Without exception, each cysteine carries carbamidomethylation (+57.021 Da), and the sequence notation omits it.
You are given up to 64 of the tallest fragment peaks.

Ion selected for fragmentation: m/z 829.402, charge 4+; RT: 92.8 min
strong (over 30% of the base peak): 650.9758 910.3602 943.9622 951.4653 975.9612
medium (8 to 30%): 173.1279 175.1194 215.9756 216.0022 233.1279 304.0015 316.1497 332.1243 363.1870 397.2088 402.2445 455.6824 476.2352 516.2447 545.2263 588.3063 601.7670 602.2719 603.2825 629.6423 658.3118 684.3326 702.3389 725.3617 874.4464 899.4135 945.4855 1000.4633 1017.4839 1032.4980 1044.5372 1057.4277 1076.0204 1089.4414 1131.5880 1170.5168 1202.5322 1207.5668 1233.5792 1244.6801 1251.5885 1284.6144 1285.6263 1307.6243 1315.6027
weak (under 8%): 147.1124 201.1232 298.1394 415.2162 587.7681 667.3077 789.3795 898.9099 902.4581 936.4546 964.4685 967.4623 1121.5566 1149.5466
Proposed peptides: {"PYGPTSVSLDFSLP[+15.9949]GMEHVYGIPEHADNLR": "65%", "PYGPTSVSLDFSLPGM[+15.9949]EHVYGIPEHADNLR": "35%"}
Organism: Bos taurus
Annotation under the best match:
175.1194 y1+
402.2445 y3+
588.3063 y5+
725.3617 y6+
363.1870 y6++
951.4653 y8+
476.2352 y8++
1121.5566 y10+
1284.6144 y11+
975.9612 y17++
650.9758 y17+++
1032.4980 y18++
1076.0204 y19++
1149.5466 y20++
967.4623 y26+++
516.2447 b5+
603.2825 b6+
702.3389 b7+
789.3795 b8+
902.4581 b9+
1017.4839 b10+
1251.5885 b12+
684.3326 b7-H2O+
1233.5792 b12-H2O+
233.1279 a2+
173.1279 SL-CO internal
201.1232 SL internal
298.1394 SLD-H2O internal
316.1497 SLD internal
397.2088 GIPE internal
415.2162 VSLD internal
1285.6263 y11+ M+1

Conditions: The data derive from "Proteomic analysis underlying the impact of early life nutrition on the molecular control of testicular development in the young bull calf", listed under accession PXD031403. The sample was prepared from Bos taurus. Recorded for this sample: material: testes parenchyma. Enzyme used for proteolysis: trypsin. Acquisition: HCD on Q Exactive.